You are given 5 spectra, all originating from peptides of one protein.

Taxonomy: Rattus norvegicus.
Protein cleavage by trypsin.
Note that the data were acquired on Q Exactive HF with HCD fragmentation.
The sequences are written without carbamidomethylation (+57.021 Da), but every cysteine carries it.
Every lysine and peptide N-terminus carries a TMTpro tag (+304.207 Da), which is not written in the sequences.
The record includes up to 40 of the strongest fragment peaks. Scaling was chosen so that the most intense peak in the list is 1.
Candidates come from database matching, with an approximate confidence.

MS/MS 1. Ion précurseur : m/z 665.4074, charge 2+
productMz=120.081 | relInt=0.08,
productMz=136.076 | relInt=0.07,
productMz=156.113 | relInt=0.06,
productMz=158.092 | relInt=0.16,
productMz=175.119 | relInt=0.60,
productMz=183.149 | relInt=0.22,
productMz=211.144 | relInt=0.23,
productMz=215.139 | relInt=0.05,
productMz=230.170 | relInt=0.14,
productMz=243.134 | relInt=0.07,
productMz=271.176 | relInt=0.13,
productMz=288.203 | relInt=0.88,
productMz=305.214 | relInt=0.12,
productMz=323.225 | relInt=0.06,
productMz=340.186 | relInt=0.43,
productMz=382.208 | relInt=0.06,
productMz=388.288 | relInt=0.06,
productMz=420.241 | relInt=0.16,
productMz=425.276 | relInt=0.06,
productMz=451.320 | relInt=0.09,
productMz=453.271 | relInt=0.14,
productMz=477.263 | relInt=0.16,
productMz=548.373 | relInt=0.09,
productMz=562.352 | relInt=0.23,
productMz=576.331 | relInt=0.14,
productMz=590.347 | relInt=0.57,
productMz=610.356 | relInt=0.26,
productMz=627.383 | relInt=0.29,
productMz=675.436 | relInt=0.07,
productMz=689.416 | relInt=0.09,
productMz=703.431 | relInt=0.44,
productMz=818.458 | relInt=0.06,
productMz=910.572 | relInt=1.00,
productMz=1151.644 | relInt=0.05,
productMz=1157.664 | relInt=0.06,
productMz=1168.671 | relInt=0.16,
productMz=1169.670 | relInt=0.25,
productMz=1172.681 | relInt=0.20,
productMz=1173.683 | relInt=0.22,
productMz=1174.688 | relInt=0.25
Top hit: DGLIPLEIR
P(correct): 99%
Identified fragments: 175.119 y1; 288.203 y2; 627.383 y5; 910.572 y8; 420.241 b1; 477.263 b2; 590.347 b3; 703.431 b4; 158.092 y1-NH3; 271.176 y2-NH3; 610.356 y5-NH3; 562.352 a3; 675.436 a4; 183.149 internal IP-CO; 211.144 internal IP; 215.139 internal LE-CO; 243.134 internal LE; 340.186 internal PLE; 453.271 internal IPLE; 305.214 intact tag

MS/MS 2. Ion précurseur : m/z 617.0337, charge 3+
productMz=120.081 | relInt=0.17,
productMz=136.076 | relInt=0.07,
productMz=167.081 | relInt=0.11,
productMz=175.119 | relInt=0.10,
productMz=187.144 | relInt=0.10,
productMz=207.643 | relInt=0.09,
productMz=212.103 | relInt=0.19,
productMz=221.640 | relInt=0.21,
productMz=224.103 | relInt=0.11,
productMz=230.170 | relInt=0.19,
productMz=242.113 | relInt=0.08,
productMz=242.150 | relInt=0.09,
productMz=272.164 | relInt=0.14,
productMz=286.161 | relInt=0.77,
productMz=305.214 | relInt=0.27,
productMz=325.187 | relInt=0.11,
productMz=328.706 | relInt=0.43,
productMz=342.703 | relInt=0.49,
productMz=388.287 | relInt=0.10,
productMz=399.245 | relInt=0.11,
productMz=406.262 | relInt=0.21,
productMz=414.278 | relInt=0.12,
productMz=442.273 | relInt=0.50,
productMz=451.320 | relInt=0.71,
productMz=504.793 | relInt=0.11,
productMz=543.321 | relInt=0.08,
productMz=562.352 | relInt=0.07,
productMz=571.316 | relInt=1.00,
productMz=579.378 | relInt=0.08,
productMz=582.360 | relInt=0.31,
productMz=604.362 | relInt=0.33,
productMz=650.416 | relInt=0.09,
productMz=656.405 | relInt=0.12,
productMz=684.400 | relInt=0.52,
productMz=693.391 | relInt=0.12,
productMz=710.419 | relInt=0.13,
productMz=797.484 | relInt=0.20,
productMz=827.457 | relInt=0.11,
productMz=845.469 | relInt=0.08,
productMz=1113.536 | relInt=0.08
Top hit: HEIIQTLQMK
P(correct): 99%
Identified fragments: 451.320 y1; 582.360 y2; 710.419 y3; 442.273 b1; 221.640 b1^2; 571.316 b2; 286.161 b2^2; 684.400 b3; 342.703 b3^2; 797.484 b4; 399.245 b4^2; 693.391 y3-NH3; 504.793 b6-H2O^2; 414.278 a1; 543.321 a2; 656.405 a3; 242.150 internal IQ; 305.214 intact tag

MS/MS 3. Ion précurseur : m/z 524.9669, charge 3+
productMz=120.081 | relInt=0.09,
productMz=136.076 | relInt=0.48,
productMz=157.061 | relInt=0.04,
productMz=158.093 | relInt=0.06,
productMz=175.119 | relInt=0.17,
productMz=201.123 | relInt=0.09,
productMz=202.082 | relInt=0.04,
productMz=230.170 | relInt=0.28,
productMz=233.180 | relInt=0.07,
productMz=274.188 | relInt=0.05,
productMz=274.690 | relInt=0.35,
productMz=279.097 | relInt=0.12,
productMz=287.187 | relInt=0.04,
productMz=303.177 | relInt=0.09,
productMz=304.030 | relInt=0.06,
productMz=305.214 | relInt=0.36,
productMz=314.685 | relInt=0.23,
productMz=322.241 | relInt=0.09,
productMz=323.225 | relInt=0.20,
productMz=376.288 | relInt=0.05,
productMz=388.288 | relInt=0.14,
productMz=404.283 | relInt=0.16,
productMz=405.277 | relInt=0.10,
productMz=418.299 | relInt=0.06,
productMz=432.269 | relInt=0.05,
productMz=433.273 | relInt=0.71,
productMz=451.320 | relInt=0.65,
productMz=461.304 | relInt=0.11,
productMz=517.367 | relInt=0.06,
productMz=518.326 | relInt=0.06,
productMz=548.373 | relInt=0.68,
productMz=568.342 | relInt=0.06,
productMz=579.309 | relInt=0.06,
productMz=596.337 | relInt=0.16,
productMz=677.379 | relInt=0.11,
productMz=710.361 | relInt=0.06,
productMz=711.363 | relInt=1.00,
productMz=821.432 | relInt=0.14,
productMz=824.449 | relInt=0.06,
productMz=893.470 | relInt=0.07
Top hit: QYDISNPK
P(correct): 99%
Identified fragments: 451.320 y1; 548.373 y2; 274.690 y2^2; 433.273 b1; 596.337 b2; 711.363 b3; 824.449 b4; 579.309 b2-NH3; 893.470 b5-H2O; 405.277 a1; 568.342 a2; 201.123 internal IS; 202.082 internal SN; 279.097 internal YD; 136.076 Y immonium; 305.214 intact tag

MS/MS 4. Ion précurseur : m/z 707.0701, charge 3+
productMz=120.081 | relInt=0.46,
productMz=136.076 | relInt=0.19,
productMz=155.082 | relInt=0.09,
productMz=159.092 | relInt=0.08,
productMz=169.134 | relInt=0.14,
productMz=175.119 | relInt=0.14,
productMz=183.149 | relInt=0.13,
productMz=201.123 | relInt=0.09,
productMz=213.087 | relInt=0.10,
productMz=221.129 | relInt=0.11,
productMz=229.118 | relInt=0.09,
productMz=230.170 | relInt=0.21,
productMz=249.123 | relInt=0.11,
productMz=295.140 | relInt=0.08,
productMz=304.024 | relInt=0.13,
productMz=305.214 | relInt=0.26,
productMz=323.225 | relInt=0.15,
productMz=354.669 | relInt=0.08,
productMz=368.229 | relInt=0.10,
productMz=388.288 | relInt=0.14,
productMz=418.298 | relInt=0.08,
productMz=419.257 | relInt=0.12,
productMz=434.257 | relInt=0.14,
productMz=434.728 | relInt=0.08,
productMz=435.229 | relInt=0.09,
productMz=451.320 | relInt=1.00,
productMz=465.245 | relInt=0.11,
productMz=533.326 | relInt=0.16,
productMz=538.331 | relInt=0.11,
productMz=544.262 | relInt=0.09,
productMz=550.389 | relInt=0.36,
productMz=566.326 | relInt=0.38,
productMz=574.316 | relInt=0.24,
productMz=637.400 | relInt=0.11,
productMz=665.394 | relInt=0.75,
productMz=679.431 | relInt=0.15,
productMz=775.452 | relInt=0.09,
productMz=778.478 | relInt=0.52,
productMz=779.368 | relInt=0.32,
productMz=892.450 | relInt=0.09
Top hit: GGFVLLDGETFEVK
P(correct): 99%
Identified fragments: 451.320 y1; 550.389 y2; 679.431 y3; 419.257 b2; 566.326 b3; 665.394 b4; 778.478 b5; 538.331 a3; 637.400 a4; 201.123 internal LD-CO; 221.129 internal TF-CO; 229.118 internal LD; 249.123 internal TF; 120.081 F immonium; 305.214 intact tag

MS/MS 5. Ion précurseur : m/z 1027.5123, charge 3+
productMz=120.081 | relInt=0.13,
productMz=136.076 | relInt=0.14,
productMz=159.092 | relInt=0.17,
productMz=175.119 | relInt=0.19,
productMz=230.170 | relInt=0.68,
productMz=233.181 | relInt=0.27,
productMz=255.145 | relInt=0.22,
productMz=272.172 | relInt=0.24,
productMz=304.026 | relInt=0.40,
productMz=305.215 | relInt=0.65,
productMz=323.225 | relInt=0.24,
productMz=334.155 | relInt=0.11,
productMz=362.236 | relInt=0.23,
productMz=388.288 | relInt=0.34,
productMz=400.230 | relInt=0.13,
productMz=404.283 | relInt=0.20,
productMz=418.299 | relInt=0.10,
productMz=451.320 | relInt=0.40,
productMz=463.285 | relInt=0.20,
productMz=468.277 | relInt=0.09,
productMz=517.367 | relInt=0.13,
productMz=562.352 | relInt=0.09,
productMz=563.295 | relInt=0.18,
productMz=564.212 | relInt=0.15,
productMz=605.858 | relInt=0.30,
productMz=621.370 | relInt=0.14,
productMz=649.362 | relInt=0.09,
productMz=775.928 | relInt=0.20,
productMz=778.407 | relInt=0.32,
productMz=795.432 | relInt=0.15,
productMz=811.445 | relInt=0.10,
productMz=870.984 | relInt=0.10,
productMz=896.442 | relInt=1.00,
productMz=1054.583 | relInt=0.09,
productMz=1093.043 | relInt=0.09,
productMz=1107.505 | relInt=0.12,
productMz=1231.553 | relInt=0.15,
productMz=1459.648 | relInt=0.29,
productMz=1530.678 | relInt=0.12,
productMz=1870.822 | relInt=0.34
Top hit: GTWEKPGGEAPMGYDFWYQPR
P(correct): 99%
Identified fragments: 175.119 y1; 272.172 y2; 400.230 y3; 563.295 y4; 896.442 y6; 1231.553 y9; 1459.648 y11; 1530.678 y12; 1870.822 y16; 362.236 b1; 463.285 b2; 649.362 b3; 778.407 b4; 605.858 b5^2; 775.928 b9^2; 811.445 b10^2; 1093.043 b15^2; 255.145 y2-NH3; 621.370 a3; 334.155 internal FW; 562.352 internal EK; 564.212 internal PMGYD; 120.081 F immonium; 136.076 Y immonium; 159.092 W immonium; 305.215 intact tag

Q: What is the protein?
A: Methanethiol oxidase (Selenbp1, Q8VIF7).

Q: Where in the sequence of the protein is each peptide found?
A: GGFVLLDGETFEVK (161-174), GTWEKPGGEAPMGYDFWYQPR (175-195), HEIIQTLQMK (236-245), DGLIPLEIR (246-254), QYDISNPK (334-341).

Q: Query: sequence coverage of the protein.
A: They cover 62 of 472 residues (13%).